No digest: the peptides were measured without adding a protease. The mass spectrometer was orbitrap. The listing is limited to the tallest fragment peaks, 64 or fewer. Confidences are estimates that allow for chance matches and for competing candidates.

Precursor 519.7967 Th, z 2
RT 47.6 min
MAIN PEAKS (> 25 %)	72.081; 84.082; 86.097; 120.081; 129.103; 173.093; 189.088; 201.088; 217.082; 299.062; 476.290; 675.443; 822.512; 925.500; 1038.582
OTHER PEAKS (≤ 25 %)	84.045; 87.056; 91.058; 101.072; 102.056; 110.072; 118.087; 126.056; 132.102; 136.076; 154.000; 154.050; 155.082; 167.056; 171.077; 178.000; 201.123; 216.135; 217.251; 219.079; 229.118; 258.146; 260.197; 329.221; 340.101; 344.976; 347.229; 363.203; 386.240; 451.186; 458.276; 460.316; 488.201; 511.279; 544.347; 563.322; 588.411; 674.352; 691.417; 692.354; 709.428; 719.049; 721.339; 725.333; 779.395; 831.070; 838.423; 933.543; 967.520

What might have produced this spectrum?
SEFSKISKI [99%]

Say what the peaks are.
86.097 -> Imm-L/I, 822.512 -> y7, 1038.582 -> parent, 189.088 -> a2, 217.082 -> b2, 120.081 -> Imm-F, 84.082 -> Imm-K-17, 675.443 -> y6, 476.290 -> FSKI internal, 132.102 -> y1, 216.135 -> SK internal, 347.229 -> y3, 102.056 -> Imm-E, 933.543 -> y8-18, 201.123 -> IS internal, 588.411 -> y5, 363.203 -> FSK internal, 779.395 -> b7, 329.221 -> y3-18, 260.197 -> y2, 460.316 -> y4, 84.045 -> Imm-E-18, 511.279 -> parent-17^2+, 451.186 -> b4, 674.352 -> b6-18